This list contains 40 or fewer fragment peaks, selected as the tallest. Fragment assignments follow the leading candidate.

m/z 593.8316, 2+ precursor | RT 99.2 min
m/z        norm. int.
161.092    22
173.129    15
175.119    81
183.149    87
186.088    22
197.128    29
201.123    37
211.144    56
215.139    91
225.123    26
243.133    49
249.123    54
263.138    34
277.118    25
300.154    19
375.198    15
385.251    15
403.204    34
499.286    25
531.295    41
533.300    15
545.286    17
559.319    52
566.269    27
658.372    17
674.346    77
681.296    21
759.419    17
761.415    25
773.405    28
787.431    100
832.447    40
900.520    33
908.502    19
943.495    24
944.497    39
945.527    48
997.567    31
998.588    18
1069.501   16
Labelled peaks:
| m/z | ion |
|---|---|
| 787.431 | y7 |
| 175.119 | y1 |
| 674.346 | y6 |
| 559.319 | y5 |
| 900.520 | y8 |
| 997.567 | y9 |
| 499.286 | y9²⁺ |
| 161.092 | a2 |
| 300.154 | internal-LDA |
| 375.198 | y3 |
Possible sequences:
1) TSPLLDALAER as its M+1 isotope (probable)
Mods: none | Bonds covered: 7 of 10

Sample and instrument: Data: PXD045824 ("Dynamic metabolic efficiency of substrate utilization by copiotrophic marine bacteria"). Organisms in this study: Alteromonas macleodii and Ruegeria pomeroyi DSS-3. The sample: strain: DSS-3; material: cells; medium: acetate. Protein cleavage by trypsin. Measured on Orbitrap Fusion.